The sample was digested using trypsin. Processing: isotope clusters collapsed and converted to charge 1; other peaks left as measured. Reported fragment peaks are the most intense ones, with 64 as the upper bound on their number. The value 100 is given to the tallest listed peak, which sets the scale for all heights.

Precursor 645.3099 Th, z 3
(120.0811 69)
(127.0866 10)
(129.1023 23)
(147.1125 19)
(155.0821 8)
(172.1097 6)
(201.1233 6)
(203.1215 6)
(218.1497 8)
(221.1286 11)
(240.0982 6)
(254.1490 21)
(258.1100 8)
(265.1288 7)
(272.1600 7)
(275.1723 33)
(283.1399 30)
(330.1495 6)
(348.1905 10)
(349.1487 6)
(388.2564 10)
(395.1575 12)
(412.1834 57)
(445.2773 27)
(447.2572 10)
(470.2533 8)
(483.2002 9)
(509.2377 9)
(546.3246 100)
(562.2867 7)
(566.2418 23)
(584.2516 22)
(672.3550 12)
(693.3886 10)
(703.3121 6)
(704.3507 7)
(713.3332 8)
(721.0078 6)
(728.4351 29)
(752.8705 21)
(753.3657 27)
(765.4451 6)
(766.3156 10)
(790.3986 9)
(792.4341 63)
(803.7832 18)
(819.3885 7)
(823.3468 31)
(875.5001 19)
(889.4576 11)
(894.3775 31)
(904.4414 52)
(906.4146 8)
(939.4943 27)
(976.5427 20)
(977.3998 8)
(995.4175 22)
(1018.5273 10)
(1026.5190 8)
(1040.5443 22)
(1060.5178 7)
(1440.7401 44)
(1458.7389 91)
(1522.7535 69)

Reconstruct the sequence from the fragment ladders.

The 3+ precursor ion, m/z 645.3099, has neutral mass 1932.908 Da.

Starting from water plus a proton (19.018), the y series reads from the C-terminus:
y1 147.1125: +128.0947 = K
y2 218.1497: +71.0372 = A
y3 275.1723: +57.0226 = G
y4 388.2564: +113.0841 = L/I
y5 445.2773: +57.0209 = G
y6 546.3246: +101.0473 = T
y8 792.4341: +246.1095 = maybe M(+15.99) + V; order not shown
y9 939.4943: +147.0602 = F
y10 1040.5443: +101.0500 = T
y(n) 1522.7535: +482.2092 = a gap, not read here
Difference between MH+ and the last y ion: 411.16 = a gap, not read here

Series: b; read from: N-terminus; start: a proton (1.007):
b2 155.0821: +154.0748 = maybe G + P; order not shown
b3 283.1399: +128.0578 = Q
b4 412.1834: +129.0435 = E
b5 509.2377: +97.0543 = P
b7 766.3156: +257.0779 = maybe C(+57.02) + P; order not shown
b8 823.3468: +57.0312 = G
b9 894.3775: +71.0307 = A
b10 995.4175: +101.0400 = T

Putting the steps together: <gap 154.0748>QEP<gap 257.0779>GATF<gap 246.1095>TGLGAK. This is not a full sequence. Leu and Ile weigh the same, so both are written L.

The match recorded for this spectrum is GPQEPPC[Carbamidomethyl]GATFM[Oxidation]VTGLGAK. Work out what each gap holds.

Gap 154.0748 -> GP (154.074)
Gap 257.0779 -> PC[Carbamidomethyl] (257.083)
Gap 246.1095 -> M[Oxidation]V (246.104)
Peptide mass: 1932.907 Da (calculated).

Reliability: near certain
Marked peaks: [(147.1125, "y1"), (218.1497, "y2"), (275.1723, "y3"), (388.2564, "y4"), (445.2773, "y5"), (546.3246, "y6"), (792.4341, "y8"), (939.4943, "y9"), (470.2533, "y9²⁺"), (1040.5443, "y10"), (1522.7535, "y15"), (155.0821, "b2"), (283.1399, "b3"), (412.1834, "b4"), (509.2377, "b5"), (766.3156, "b7"), (823.3468, "b8"), (894.3775, "b9"), (995.4175, "b10"), (129.1023, "y1-H2O"), (201.1233, "y2-NH3"), (728.4351, "y8-CH4SO"), (875.5001, "y9-CH4SO"), (976.5427, "y10-CH4SO"), (704.3507, "y14-H2O²⁺"), (1458.7389, "y15-CH4SO"), (752.8705, "y15-H2O²⁺"), (753.3657, "y15-NH3²⁺"), (265.1288, "b3-H2O"), (395.1575, "b4-NH3"), (977.3998, "b10-H2O"), (127.0866, "a2"), (240.0982, "int QE-H2O"), (254.1490, "int TGL-H2O"), (258.1100, "int QE"), (272.1600, "int TGL"), (483.2002, "int PPC[Carbamidomethyl]GA"), (584.2516, "int PPC[Carbamidomethyl]GAT"), (120.0811, "imm(F)")]